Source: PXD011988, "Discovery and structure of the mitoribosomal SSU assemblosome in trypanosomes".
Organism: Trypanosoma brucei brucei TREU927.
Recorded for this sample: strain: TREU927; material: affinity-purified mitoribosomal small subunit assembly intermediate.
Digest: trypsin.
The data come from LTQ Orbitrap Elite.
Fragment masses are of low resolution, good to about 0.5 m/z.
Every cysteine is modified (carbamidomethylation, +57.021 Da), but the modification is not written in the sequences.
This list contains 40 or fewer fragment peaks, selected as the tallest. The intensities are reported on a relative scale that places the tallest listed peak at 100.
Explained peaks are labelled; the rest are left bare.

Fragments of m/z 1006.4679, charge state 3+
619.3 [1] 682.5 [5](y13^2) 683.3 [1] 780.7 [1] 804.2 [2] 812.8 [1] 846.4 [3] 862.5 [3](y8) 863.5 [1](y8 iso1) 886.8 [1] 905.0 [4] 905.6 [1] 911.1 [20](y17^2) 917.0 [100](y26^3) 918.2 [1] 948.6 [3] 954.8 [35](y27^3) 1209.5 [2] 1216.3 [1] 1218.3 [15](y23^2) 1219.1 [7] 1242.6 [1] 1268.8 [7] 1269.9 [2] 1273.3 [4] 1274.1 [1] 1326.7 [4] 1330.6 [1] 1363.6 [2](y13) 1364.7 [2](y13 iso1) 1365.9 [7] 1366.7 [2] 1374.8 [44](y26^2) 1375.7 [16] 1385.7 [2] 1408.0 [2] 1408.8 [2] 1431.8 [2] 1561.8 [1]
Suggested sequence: GVLPDTPTETADVDKDPTTSDGSVHYDGK
Est. probability: 90%
Modified residues: none
Chemical formula: C127H197N33O52
Precursor error: +1.1 ppm
Matched intensity: 73%
Bonds covered: 6 of 28
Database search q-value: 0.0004
Protein match: Uncharacterized protein (Tb08.5H5.370, Q57UK0)
Location: 229-257
Neutral mass: 3016.382 Da
Residues whose order the peaks leave open: G1-V2, P4-T6, P7-D12, V13-D16, P17-D21, G22-K29